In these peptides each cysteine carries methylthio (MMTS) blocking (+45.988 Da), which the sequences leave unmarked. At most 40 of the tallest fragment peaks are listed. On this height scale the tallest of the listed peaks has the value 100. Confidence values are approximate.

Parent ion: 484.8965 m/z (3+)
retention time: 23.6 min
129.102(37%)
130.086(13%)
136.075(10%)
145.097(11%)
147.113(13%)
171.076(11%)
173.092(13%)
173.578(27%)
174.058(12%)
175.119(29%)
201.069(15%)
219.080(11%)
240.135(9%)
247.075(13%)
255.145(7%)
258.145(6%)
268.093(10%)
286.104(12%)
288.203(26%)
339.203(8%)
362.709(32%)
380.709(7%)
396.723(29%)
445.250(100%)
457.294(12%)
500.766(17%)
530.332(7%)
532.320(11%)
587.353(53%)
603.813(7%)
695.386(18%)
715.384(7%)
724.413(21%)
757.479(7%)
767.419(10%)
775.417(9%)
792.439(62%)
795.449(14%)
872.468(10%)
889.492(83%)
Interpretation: DMVERLKQECR
Probability correct: 90%
Alternatives: -
Modified residues: only the fixed ones
Chemical formula: C57H101N19O19S3
Calculated mass: 1451.6683 Da
Matched intensity: 11%
Precursor neutral mass: 1451.668 Da
Order not shown by the fragments: D1-M2, V3-K7, E9-C10
Peak identities: y1 (175.119), a2 (219.080), b2 (247.075), b8 2+ (500.766), y9 2+ (603.813), b7 (872.468)

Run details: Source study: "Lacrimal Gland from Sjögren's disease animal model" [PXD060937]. The sample comes from Mus musculus. Experimental condition: material: lacrimal gland; strain: BALB/c; health: healthy control; time: 38 weeks of age; extract: urea lysate, S-Trap tryptic digest. Digestion enzyme: trypsin. These are HCD spectra acquired on Orbitrap Fusion ETD.